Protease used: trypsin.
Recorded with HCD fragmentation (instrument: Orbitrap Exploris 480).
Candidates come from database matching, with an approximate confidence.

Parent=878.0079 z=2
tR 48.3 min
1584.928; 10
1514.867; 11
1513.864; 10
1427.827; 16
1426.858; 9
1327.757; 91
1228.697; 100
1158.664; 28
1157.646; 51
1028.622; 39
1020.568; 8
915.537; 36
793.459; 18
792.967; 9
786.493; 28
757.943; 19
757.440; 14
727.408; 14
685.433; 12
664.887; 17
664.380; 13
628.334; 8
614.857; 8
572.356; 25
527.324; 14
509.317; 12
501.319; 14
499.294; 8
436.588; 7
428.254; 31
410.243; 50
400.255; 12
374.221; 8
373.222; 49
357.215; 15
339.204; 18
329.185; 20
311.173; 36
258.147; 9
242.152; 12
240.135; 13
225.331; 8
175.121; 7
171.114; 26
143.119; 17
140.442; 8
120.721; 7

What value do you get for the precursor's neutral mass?
Applying (m/z − 1.00728) × 2 yields 1754.001 Da.

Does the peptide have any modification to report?
No reportable modification.

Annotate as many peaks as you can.
143.119 a2 | 171.114 b2 | 175.121 y1 | 240.135 internal VAS-H2O | 242.152 b3 | 258.147 internal VAS | 311.173 b4-H2O | 329.185 b4 | 357.215 internal VASV | 373.222 y3 | 410.243 b5-H2O | 428.254 b5 | 501.319 y4 | 509.317 b6-H2O | 527.324 b6 | 572.356 y5 | 614.857 y11++ | 664.380 y12++ | 664.887 y12++ iso1 | 685.433 y6 | 727.408 b8 | 757.440 y14++ | 757.943 y14++ iso1 | 786.493 y7 | 792.967 y15++ | 915.537 y8 | 1028.622 y9 | 1157.646 y10 | 1228.697 y11 | 1327.757 y12 | 1426.858 y13 | 1513.864 y14 | 1514.867 y14 iso1 | 1584.928 y15

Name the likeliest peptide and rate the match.
AVASVVAELETLAKPTR
Match confidence: 99%

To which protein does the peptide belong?
Chaperonin GroEL (groL, A0A4V0YRB5, Solidesulfovibrio carbinolicus), residues 123 to 139.

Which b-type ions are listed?
b2, b3, b4, b5, b6 and b8.

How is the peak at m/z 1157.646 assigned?
m/z 1157.646 is identified as y10, representing the last 10 residues (ELETLAKPTR), charge 1+.